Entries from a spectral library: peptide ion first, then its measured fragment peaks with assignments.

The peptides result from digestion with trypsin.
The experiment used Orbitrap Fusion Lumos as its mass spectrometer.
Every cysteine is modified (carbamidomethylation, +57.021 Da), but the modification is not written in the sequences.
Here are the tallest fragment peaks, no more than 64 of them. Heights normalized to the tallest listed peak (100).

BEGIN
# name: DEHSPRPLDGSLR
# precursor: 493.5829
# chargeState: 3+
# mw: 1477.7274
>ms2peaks
129.1010;15
130.0853;3
136.0749;9
143.0808;5
147.1117;5
173.1275;7 <internal-SL-CO>
175.1179;10 <y_1>
179.0472;3
191.0840;3
201.1225;5 <internal-SL>
217.0810;7 <a_2>
225.0968;4 <internal-HS>
226.1178;3
267.1073;2 <internal-EH>
292.1312;3
299.1382;3
361.1118;3
364.1251;4 <b_3-H2O>
382.1351;7 <b_3>
393.2111;3
432.2552;15 <y_4>
437.2031;3
443.5657;4
457.2113;3
540.7961;3 <y_10-NH3++>
547.2808;6 <y_5>
572.2936;3
587.2679;6 <b_11-H2O++>
608.2808;5
628.2806;3
660.3578;4
666.3547;7
703.3625;3
709.3256;7
715.2980;4
751.3657;6
757.4193;22 <y_7>
767.3589;4
770.4146;5
798.3707;9
817.4155;3
862.3671;8
872.3911;4
876.3787;3
921.4447;4
986.5754;18
989.4518;4
1010.5727;58 <y_9>
1067.5930;5
1097.6053;100 <y_10>
1104.4963;7 <b_10>
1107.5874;7
1128.5327;6
1192.5154;7
1200.6339;2
1216.6478;32 <y_11-H2O>
1234.6628;71 <y_11>
1279.5527;7
1302.5862;18
1345.6965;12 <y_12-H2O>
1366.5830;9
1442.6970;3
1460.7192;8
1478.7319;19 <parent>
END
Probability correct: 99%

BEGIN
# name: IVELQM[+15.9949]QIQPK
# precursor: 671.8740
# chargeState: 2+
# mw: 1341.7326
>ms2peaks
120.0788;15
129.1021;27 <y_1-H2O>
136.0756;47
147.1129;19 <y_1>
155.0815;10
175.1192;21
185.1649;100 <a_2>
186.0875;11
197.1283;12
201.1236;10
212.1030;10
213.1599;71 <b_2>
215.1397;14
225.1236;10
226.1552;11 <y_2-H2O>
229.1186;13
242.1500;19
244.1656;75 <y_2>
276.1017;17
299.1391;10
339.1675;10
342.2035;34 <b_3>
353.1844;10
354.2147;24 <y_3-H2O>
355.1993;28 <y_3-NH3>
372.2234;16 <y_3>
389.1861;13 <internal-LQM[+15.9949]>
436.2222;9 <y_7-NH3++>
451.2312;16
485.3109;12 <y_4>
500.2207;19
517.2483;20 <internal-LQM[+15.9949]Q>
518.2388;12
613.3757;11 <y_5>
628.2823;10
648.2831;41
653.3085;9
682.3334;24
696.4078;19 <y_6-CH4SO>
721.3349;11
741.3603;13
759.3889;11
760.4059;30 <y_6>
761.3722;18
779.3610;9
807.4382;13
824.4618;19 <y_7-CH4SO>
870.4370;10
888.4667;31 <y_7>
889.4547;11
907.4502;17
932.4769;10
937.5551;18
964.4636;28
987.4586;58
1001.5468;38 <y_8>
1014.5365;10
1022.4684;14
1048.5778;11
1066.5891;57 <y_9-CH4SO>
1092.5204;12
1102.4897;13
1130.5896;60 <y_9>
1255.5811;9
END
Probability correct: 99%